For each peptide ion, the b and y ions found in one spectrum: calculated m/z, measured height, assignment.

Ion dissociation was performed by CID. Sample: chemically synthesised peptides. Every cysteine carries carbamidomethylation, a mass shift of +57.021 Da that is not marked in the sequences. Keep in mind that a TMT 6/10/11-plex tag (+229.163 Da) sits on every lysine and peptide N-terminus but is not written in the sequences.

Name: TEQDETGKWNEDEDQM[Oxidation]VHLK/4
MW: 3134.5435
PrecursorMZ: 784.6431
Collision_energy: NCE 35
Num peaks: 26
313.713 4 y3(2+)
363.247 1 y4(2+)
376.276 8 y1
460.260 5 b2
489.360 11 y2
500.794 2 y6(2+)
622.829 1 y8(2+)
626.419 12 y3
674.361 6 b8(2+)
703.346 7 b4
725.487 4 y4
767.401 3 b9(2+)
768.728 100 y15(3+)
811.742 4 y16(3+)
824.423 4 b10(2+)
832.389 2 b5
883.071 6 b18(3+)
888.944 6 b11(2+)
920.766 3 b19(3+)
935.785 1 y19(3+)
946.457 6 b12(2+)
1010.979 4 b13(2+)
1068.492 23 b14(2+)
1132.521 6 b15(2+)
1206.039 4 b16(2+)
1255.573 4 b17(2+)

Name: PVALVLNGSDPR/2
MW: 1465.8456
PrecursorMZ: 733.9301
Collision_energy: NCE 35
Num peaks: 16
272.172 47 y2
426.291 2 b2
497.328 3 b3
610.413 6 b4
645.295 2 y6
709.481 8 b5
758.379 1 y7
822.565 6 b6
857.448 1 y8
936.608 4 b7
970.532 2 y9
993.629 2 b8
1041.569 2 y10
1080.661 1 b9
1195.688 100 b10
1292.741 1 b11

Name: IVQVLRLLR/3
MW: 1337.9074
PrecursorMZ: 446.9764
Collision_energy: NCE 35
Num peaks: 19
175.119 40 y1
279.198 2 y4(2+)
288.203 16 y2
343.254 47 b1
385.274 5 y6(2+)
401.287 44 y3
442.323 28 b2
449.303 1 y7(2+)
469.821 69 b6(2+)
498.837 32 y8(2+)
526.363 84 b7(2+)
557.388 2 y4
570.381 96 b3
582.905 100 b8(2+)
669.450 53 b4
670.472 18 y5
769.541 2 y6
782.534 6 b5
1051.719 2 b7

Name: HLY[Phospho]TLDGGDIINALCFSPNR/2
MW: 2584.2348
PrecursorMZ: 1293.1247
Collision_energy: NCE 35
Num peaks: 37
367.229 2 b1
386.215 3 y3
473.247 37 y4
480.313 7 b2
620.315 3 y5
723.343 8 b3
780.346 15 y6
824.391 3 b4
824.891 2 y15(2+)
846.913 3 b13(2+)
893.430 11 y7
903.455 2 b14(2+)
937.475 6 b5
964.467 13 y8
1052.502 100 b6
1053.472 59 y18(2+)
1078.510 22 y9
1100.521 2 b17(2+)
1109.523 6 b7
1110.014 4 y19(2+)
1149.047 3 b18(2+)
1166.544 4 b8
1191.594 13 y10
1206.069 5 b19(2+)
1281.571 12 b9
1304.678 29 y11
1394.656 6 b10
1419.705 4 y12
1476.726 4 y13
1507.740 10 b11
1533.748 73 y14
1621.782 5 b12
1648.775 9 y15
1692.820 5 b13
1761.859 2 y16
1805.904 7 b14
1862.906 3 y17

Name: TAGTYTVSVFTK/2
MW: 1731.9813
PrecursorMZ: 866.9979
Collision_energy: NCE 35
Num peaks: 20
331.218 21 b1
376.276 32 y1
402.255 20 b2
459.276 23 b3
477.323 42 y2
560.324 35 b4
624.392 88 y3
723.460 70 y4
810.492 100 y5
824.435 49 b6
909.561 38 y6
923.504 42 b7
1010.608 97 y7
1109.604 17 b9
1173.672 38 y8
1256.672 26 b10
1274.719 13 y9
1331.741 30 y10
1357.720 12 b11
1402.778 27 y11